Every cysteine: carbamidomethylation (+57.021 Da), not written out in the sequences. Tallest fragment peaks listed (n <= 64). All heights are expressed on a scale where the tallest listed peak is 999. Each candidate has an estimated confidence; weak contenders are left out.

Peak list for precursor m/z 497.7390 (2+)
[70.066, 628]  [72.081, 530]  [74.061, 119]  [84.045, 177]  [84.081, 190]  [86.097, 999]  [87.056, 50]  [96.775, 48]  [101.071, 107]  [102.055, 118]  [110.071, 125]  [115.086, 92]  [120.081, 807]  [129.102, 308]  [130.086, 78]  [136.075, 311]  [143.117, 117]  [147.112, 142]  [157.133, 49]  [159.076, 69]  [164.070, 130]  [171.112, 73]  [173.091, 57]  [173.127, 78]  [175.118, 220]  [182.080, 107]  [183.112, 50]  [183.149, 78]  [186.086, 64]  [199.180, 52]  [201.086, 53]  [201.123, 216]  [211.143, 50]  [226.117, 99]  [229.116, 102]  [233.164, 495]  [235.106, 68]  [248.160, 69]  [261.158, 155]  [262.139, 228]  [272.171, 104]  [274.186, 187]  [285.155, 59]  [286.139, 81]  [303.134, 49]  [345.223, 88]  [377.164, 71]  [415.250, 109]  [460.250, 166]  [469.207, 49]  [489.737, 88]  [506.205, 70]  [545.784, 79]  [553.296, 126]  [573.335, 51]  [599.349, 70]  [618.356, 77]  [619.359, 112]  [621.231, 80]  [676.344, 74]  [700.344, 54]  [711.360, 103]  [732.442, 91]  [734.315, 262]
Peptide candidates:
1) FLLDEN(+0.98)DK	95%
Calculated mass: 993.4655 Da; Mass error: -2.1 ppm; Order not fixed by the main ion series: F1-L2
Fragment annotation: 84.05 (E-H2O immonium), 84.08 (K-NH3 immonium), 86.10 (L/I immonium), 102.06 (E immonium), 120.08 (F immonium), 129.10 (y1-H2O), 130.09 (y1-NH3), 147.11 (y1), 233.16 (a2), 261.16 (b2), 262.14 (y2), 377.16 (y3), 506.21 (y4), 621.23 (y5), 734.32 (y6)

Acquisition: Peptides were generated by digestion with trypsin. Instrument: Q Exactive; fragmentation: HCD.